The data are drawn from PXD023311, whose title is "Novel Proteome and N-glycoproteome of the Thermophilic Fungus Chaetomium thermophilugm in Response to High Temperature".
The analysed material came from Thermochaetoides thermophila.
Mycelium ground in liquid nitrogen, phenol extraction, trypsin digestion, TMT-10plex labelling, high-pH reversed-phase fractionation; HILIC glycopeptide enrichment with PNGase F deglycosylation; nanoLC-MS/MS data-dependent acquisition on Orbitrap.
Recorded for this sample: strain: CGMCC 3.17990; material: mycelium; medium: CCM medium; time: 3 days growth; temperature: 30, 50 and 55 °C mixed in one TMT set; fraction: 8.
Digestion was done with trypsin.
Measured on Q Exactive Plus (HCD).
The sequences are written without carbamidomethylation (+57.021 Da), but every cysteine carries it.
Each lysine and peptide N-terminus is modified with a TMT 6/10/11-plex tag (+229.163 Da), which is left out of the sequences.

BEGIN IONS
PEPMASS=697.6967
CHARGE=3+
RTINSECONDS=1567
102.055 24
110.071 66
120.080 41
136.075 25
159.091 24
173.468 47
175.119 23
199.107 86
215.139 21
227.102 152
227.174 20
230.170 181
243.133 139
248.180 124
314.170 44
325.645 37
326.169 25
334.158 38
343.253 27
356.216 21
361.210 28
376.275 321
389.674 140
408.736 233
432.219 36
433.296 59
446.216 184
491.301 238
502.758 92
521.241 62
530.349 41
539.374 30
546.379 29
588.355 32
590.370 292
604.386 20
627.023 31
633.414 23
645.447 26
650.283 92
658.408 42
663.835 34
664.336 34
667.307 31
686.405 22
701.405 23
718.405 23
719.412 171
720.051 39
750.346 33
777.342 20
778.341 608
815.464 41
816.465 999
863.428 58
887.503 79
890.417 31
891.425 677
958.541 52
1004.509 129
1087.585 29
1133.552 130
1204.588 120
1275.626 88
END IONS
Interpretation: MCEQILEAAPEVDK
Probability: 99%
Modified residues: only the fixed ones | Elemental formula: C84[13C]8H153N19[15N]2O29S2 | Precursor mass error: -5.3 ppm | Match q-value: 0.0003 | Observed mass: 2090.068 Da | Order taken from the database: none
Assigned peaks: 102.055 [immonium E], 199.107 [internal PE-CO], 215.139 [internal LE-CO], 227.102 [internal PE], 227.174 [internal IL], 230.170 [cleaved tag], 243.133 [internal LE], 314.170 [internal LEA], 326.169 [internal PEV], 356.216 [internal ILE], 361.210 [b1], 376.275 [y1], 408.736 [y5++], 491.301 [y2], 521.241 [b2], 590.370 [y3], 650.283 [b3], 701.405 [y4-H2O], 719.412 [y4], 750.346 [a4], 778.341 [b4], 816.465 [y5], 863.428 [a5], 887.503 [y6], 891.425 [b5], 958.541 [y7], 1004.509 [b6], 1087.585 [y8], 1133.552 [b7], 1204.588 [b8], 1275.626 [b9]